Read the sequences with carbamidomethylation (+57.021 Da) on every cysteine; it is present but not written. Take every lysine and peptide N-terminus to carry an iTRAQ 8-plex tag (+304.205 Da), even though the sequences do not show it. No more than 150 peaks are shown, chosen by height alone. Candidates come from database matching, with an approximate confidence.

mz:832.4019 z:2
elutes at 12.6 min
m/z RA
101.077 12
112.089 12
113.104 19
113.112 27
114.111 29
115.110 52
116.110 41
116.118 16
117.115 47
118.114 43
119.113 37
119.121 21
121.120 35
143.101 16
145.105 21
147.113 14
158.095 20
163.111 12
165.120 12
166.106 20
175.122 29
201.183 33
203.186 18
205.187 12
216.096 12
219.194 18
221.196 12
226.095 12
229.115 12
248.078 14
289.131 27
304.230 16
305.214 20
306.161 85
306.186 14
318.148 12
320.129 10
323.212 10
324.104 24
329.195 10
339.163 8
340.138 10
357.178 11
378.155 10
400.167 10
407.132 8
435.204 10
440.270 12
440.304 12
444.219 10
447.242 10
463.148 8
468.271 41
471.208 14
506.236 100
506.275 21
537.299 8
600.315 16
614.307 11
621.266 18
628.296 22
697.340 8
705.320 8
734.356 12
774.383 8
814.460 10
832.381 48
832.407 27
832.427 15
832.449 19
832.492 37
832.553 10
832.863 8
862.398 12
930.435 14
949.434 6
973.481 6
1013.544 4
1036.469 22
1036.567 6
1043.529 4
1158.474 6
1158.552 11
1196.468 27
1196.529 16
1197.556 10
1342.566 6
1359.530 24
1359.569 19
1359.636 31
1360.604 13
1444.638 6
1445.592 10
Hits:
  YCSSQIDAEMR, probability 0.99
Molecular formula: C61[13C]7H110N19[15N]O24S2
Cleavages seen: 10 of 10
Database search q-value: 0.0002
Organism: Rattus norvegicus
Matched peaks: reporter at 113.104; reporter at 113.112; reporter at 114.111; reporter at 115.110; reporter at 116.110; reporter at 116.118; reporter at 117.115; reporter at 118.114; reporter at 119.113; reporter at 119.121; reporter at 121.120; y1-NH3 at 158.095; y1 at 175.122; y2-NH3 at 289.131; whole tag at 305.214; y2 at 306.161; int QID at 357.178; y3 at 435.204; b1 at 468.271; y4 at 506.236; a2 at 600.315; y5 at 621.266; b2 at 628.296; b3-H2O at 697.340; y6 at 734.356; y7 at 862.398; b5 at 930.435; y8 at 949.434; y9 at 1036.469; b6 at 1043.529; b7 at 1158.552; y10 at 1196.529

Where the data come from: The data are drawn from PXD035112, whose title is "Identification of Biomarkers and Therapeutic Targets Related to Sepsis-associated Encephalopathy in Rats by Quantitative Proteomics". Sample origin: Rattus norvegicus. The study looks for brain proteins altered in sepsis-associated encephalopathy in a rat model. Rats got cecal ligation and puncture (CLP) or sham surgery, whole brains were taken 24 h later, and pooled brain lysates from both groups were compared by isobaric-labelled quantitative proteomics. Sample details: strain: Sprague-Dawley; material: whole brain tissue; time: 24 h after surgery; mixed groups: cecal ligation and puncture sepsis and sham surgery. The digesting enzyme was trypsin. The peptides were measured on TripleTOF 5600.